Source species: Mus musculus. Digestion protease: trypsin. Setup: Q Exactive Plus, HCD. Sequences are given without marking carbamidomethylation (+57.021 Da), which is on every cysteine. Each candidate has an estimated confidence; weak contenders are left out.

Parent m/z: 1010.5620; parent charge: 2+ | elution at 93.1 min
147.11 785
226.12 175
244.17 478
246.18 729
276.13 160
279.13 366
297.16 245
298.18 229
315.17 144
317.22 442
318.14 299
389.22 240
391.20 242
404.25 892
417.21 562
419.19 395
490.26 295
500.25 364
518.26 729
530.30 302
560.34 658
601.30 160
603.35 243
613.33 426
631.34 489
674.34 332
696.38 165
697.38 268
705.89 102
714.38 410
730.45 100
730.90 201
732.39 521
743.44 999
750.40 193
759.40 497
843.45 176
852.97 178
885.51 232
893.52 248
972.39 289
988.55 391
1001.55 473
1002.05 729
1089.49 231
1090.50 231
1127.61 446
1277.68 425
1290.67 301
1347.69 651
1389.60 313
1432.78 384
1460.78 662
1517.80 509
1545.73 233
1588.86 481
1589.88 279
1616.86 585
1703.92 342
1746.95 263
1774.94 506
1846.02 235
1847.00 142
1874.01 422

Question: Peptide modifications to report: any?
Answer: Negative.

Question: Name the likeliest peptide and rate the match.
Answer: TTLTGLRPGTEYGIGVSAVK (very high)

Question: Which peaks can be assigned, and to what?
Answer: {"y1": 147.11, "y2": 246.18, "b3-H2O": 298.18, "GVSA internal": 315.17, "y3": 317.22, "YGIG internal": 391.20, "y4": 404.25, "y6": 560.34, "b13^2+": 674.34, "y8": 730.45, "b14^2+": 730.90, "b7": 743.44, "b15-H2O^2+": 750.40, "b15^2+": 759.40, "b17-H2O^2+": 843.45, "y17^2+": 852.97, "y9": 893.52, "parent-H2O^2+": 1001.55, "parent-NH3^2+": 1002.05, "b11": 1127.61, "y13": 1277.68, "b12": 1290.67, "b13": 1347.69, "a14": 1432.78, "b14": 1460.78, "b15": 1517.80, "b16": 1616.86, "b17": 1703.92, "a18": 1746.95, "b18": 1774.94, "a19": 1846.02, "b19": 1874.01}

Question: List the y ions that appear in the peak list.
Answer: y1, y2, y3, y4, y6, y8, y9, y13 and y17.

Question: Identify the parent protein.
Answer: Tenascin (Tnc, Q80YX1), residues 950 to 969.

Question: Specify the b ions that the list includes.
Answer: b7, b11, b12, b13, b14, b15, b16, b17, b18 and b19.